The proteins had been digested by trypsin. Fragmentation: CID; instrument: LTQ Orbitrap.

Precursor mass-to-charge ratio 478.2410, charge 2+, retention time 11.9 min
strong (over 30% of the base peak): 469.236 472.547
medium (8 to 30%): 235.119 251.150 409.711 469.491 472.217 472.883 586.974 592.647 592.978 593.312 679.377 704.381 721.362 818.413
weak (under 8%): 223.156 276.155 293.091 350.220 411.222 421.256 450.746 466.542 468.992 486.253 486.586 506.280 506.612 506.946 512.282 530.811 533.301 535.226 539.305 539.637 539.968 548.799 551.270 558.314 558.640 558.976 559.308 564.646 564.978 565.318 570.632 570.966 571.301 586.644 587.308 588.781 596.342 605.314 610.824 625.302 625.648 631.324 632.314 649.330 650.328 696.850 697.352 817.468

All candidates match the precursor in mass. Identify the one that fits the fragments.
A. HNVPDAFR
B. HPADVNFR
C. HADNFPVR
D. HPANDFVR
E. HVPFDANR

Answer: D, HPANDFVR.

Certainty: probable
Identified fragments: y3 at 421.256; y5 at 650.328; y6 at 721.362; y7 at 818.413; y7^2 at 409.711; b2 at 235.119; b5 at 535.226; y5-H2O at 632.314; parent-H2O^2 at 469.236